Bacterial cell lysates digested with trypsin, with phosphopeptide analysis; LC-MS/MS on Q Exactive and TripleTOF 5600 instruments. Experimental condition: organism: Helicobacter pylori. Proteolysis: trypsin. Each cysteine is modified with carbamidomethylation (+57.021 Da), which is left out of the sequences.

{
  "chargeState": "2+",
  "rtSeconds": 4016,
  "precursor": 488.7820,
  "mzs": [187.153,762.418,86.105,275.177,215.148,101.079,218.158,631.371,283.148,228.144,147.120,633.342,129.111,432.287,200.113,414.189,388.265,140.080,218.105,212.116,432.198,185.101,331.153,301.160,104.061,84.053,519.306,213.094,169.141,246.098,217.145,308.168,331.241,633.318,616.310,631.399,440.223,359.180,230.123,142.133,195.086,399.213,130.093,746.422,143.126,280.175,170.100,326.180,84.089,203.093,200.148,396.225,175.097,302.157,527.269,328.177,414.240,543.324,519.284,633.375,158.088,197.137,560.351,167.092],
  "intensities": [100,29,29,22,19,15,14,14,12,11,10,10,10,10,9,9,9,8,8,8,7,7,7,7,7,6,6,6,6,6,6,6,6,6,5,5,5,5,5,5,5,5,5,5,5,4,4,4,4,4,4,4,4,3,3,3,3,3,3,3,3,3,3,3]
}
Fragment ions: y3+ at 331.241, y4+ at 432.287, y5+ at 560.351, y6+ at 631.371, y7+ at 762.418, y5-NH3+ at 543.324, b3-H2O+ at 328.177, b4-H2O+ at 399.213, b5-H2O+ at 527.269
Possible sequences:
* TLMAQTLAK	90%
Modified residues: none
Monoisotopic mass: 975.5423 Da
Mass error: +7.3 ppm
Share of listed intensity explained: 13%
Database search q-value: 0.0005
Protein's organism: Helicobacter pylori
Measured neutral mass: 975.549 Da